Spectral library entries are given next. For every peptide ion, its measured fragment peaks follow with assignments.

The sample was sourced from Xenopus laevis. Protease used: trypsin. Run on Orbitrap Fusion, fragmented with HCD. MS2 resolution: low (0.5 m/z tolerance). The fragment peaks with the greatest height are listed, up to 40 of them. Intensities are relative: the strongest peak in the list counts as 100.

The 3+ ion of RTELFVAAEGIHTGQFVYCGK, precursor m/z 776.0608
129.10 44 a1 or y1-H2O
136.05 36 imm(Y)
173.05 27
175.03 22
186.10 21 y2-H2O
204.14 25 y2
223.22 23
307.14 27 y3
470.14 39 y4
489.18 100
490.23 22
561.06 27
570.45 37 y10++
651.62 20
663.11 30 b12++
746.29 27 b6 or y14-H2O++
760.30 32
770.39 78 parent-H2O+++
771.21 26
805.82 34 b15++
806.53 39
841.66 27
865.57 25
879.63 51 b16++
881.15 21
901.37 28 y8
915.60 36
921.51 19
929.23 40 b17++
930.11 37
976.76 20
1002.45 29 y9
1003.54 29
1074.49 28 b10
1075.49 25
1139.57 35 y10
1159.58 34
1160.63 24
1187.59 40 b11
1188.61 38
Certainty: secure